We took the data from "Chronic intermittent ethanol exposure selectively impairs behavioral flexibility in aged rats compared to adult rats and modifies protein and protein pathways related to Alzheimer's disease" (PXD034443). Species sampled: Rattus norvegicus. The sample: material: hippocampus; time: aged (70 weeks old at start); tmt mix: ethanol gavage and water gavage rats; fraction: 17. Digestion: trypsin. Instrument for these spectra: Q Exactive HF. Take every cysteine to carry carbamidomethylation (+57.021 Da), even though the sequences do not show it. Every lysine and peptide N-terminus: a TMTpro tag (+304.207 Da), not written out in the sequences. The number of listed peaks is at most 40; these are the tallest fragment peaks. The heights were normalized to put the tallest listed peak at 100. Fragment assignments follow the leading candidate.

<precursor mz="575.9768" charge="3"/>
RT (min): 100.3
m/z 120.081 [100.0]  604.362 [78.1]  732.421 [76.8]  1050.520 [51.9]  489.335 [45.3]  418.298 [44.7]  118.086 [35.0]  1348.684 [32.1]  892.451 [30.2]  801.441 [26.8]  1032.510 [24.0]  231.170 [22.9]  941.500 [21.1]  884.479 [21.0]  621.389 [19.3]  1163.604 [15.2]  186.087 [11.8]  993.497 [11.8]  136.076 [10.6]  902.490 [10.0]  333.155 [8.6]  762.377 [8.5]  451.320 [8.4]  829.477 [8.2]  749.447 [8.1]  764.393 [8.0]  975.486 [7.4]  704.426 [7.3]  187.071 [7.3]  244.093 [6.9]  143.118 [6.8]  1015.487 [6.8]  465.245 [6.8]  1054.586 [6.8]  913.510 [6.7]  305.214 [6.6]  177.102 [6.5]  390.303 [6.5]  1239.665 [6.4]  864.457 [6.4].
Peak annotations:
y1: 118.09
y2: 231.17
b1: 418.30
b2: 489.34
b3: 604.36
b4: 732.42
b5: 892.45
b6: 993.50
b7: 1050.52
b8: 1163.60
b10: 1348.68
b6-H2O: 975.49
b7-H2O: 1032.51
a1: 390.30
a4: 704.43
a5: 864.46
int. QG: 186.09
int. AD: 187.07
int. DQ: 244.09
int. QGF: 333.16
F immonium: 120.08
intact tag: 305.21
Possible identities:
  LADQCTGLQGFLV: near certain, 99%
Mods: only the fixed ones
Cleavages seen: 11 of 12
Neutral mass: 1724.909 Da
Residues whose order the peaks leave open: Q9-G10